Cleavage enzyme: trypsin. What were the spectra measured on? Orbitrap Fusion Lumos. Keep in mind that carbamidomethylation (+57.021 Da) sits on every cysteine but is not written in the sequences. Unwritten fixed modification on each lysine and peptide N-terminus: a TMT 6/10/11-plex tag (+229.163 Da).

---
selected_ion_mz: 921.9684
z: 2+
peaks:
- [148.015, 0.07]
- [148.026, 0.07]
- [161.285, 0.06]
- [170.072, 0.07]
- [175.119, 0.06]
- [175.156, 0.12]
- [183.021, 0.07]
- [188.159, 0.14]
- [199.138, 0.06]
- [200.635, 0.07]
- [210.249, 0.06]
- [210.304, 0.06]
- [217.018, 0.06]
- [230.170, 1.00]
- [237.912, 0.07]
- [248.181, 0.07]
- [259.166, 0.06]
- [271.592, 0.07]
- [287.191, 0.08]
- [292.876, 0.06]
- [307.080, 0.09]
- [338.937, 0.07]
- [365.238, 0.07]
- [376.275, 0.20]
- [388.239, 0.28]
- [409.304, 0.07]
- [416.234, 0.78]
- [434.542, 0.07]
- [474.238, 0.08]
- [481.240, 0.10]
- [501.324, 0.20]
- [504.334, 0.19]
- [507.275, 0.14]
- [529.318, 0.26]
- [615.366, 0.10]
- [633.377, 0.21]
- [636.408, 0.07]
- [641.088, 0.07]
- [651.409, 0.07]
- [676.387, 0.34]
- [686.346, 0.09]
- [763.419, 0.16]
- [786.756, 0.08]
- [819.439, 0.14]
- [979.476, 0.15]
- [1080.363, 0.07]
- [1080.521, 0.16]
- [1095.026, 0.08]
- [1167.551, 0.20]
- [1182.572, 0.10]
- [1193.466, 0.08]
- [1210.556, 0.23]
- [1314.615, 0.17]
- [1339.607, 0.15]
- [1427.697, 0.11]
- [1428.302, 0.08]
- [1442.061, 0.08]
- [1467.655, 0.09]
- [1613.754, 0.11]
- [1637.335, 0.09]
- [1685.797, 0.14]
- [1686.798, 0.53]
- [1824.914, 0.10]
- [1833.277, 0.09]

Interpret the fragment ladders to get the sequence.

The neutral mass calculated from the precursor m/z 921.9684 and charge 2+ is 1841.922 Da.

The y ladder begins at 19.018 (water plus a proton) and is read from the C-terminus:
y1 376.275: +357.257 = K(+229.16)
y2 504.334: +128.059 = Q
y3 633.377: +129.043 = E
y? 819.439: +186.062 = a gap, perhaps W, or A + D, or E + G
y? 979.476: +160.037 = C(+57.02)
y? 1080.521: +101.045 = T
y? 1167.551: +87.030 = S
y? 1314.615: +147.064 = F
y? 1427.697: +113.082 = L/I
Taking the last y ion from MH+ leaves 415.23 = a gap, perhaps W, or A + D, or E + G, after taking off the terminal +229.16

Series: b; read from: N-terminus; start: a proton (1.007):
b1 287.191: +286.184 = G with the terminal +229.16
b2 416.234: +129.043 = E
b3 529.318: +113.084 = L/I
b4 676.387: +147.069 = F
b5 763.419: +87.032 = S
b? 1210.556: +447.137 = a stretch that the mass alone does not identify
b? 1339.607: +129.051 = E
b? 1467.655: +128.048 = Q
The last b ion falls 357.26 short of MH+ minus water, which corresponds to K(+229.16)

These steps get as far as GELFSTC<186.062>EQK, leaving the gaps open. Leu and Ile weigh the same, so both are written L.

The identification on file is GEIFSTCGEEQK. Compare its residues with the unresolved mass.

186.062: GE, 186.064 by calculation
Peptide mass: 1841.924 Da (calculated).

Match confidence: confident
Fragment matches: whole tag 230.170, b1 287.191, y1 376.275, a2 388.239, b2 416.234, a3 501.324, y2 504.334, b3 529.318, y3-H2O 615.366, y3 633.377, b4 676.387, b5 763.419, y5 819.439, y6 979.476, y7 1080.521, y8 1167.551, a9 1182.572, b9 1210.556, y9 1314.615, b10 1339.607, y10 1427.697, b11 1467.655